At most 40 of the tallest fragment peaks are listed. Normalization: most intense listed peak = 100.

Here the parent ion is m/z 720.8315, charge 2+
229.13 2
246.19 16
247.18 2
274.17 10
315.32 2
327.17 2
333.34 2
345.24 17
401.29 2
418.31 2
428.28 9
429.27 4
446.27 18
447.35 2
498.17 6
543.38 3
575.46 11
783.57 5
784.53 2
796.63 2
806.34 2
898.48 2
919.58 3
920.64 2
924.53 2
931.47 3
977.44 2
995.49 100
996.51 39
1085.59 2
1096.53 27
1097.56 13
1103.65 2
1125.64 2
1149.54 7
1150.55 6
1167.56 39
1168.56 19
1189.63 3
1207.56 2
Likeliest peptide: C(cam)IATPDM(ox)MATVSK
Confidence in the match: moderate, 70%
Other candidates: C(cam)IATPDMM(ox)ATVSK, very weak, 30%
Protein: Large ribosomal subunit protein uL1 (rplA, Q6MJ04)
Position in protein: 112-124
Labelled peaks, assuming the first:
a2 246.19
b2 274.17
b3-H2O 327.17
y3 333.34
b3 345.24
a4 418.31
b4-H2O 428.28
b4 446.27
b4 M+1 447.35
b5 543.38
y11-H2O 2+ 575.46
y7 783.57
y7 M+1 784.53
y8 898.48
y9-H2O 977.44
y9 995.49
y9 M+1 996.51
y10 1096.53
y10 M+1 1097.56
y11-H2O 1149.54
y11 1167.56
y11 M+1 1168.56
b11-H2O 1189.63
b11 1207.56

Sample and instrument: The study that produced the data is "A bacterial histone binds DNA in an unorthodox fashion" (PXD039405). Sample details: organism: Bdellovibrio bacteriovorus; material: cells; extract: sucrose gradient top fraction (soluble cytosolic proteins); method: LTQ Orbitrap Velos, CID, 120 min stepped gradient. The digestion used trypsin. Peptides were fragmented with CID. Expect fragment mass errors of up to 0.5 m/z.